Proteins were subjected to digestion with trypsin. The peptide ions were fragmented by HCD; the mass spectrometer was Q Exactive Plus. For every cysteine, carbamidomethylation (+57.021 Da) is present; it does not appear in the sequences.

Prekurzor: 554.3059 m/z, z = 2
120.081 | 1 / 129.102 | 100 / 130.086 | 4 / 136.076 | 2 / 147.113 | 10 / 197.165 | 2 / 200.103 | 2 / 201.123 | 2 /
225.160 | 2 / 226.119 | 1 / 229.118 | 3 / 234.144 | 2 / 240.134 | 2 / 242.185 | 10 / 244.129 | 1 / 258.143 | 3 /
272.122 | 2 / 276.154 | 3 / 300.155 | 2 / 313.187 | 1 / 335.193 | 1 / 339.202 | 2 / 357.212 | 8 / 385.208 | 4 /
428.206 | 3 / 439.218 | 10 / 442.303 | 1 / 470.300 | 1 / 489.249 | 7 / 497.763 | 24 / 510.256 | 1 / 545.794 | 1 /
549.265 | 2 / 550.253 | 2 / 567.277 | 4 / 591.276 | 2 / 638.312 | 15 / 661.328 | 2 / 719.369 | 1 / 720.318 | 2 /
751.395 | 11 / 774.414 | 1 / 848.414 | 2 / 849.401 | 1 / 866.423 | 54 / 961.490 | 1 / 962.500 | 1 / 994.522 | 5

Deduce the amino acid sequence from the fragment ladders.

Converting the precursor at m/z 554.3059 (2+) to neutral mass gives 1106.597 Da.

The y-ion series, read from the C-terminus, with a start of 19.018 (water plus a proton):
y1 147.113: +128.095 = K
y2 276.154: +129.041 = E
y3 439.218: +163.064 = Y
y4 567.277: +128.059 = Q
y5 638.312: +71.035 = A
y6 751.395: +113.083 = L/I
y7 866.423: +115.028 = D
y8 994.522: +128.099 = K
From the final y ion to the whole peptide (MH+): 113.08 = L/I

b series, reading in from the N-terminus, initial value a proton (1.007):
b2 242.185: +241.178 = perhaps K + L/I (order unknown)
b3 357.212: +115.027 = D
b4 470.300: +113.088 = L/I
b? 961.490: +491.190 = residues left unassigned
Step from the final b ion to the whole peptide (MH+ - H2O): 128.10 = K

Matched to LKDIAQYEK, 1106.597 Da calc. Note that the steps do not separate L from I.

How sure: high, 99%
Peak identities: 129.102: y1-H2O; 866.423: y7; 497.763: y8++; 638.312: y5; 751.395: y6; 439.218: y3; 242.185: b2; 147.113: y1; 357.212: b3; 489.249: y8-NH3++; 994.522: y8; 567.277: y4; 130.086: y1-NH3; 258.143: y2-H2O; 276.154: y2; 229.118: DI internal; 225.160: b2-NH3; 136.076: immonium Y; 550.253: y4-NH3; 848.414: y7-H2O; 339.202: b3-H2O; 300.155: DIA internal; 200.103: AQ internal; 549.265: y4-H2O; 201.123: DI-CO internal; 244.129: KD internal; 849.401: y7-NH3; 313.187: IAQ internal; 442.303: a4; 470.300: b4; 545.794: precursor-NH3++; 961.490: b8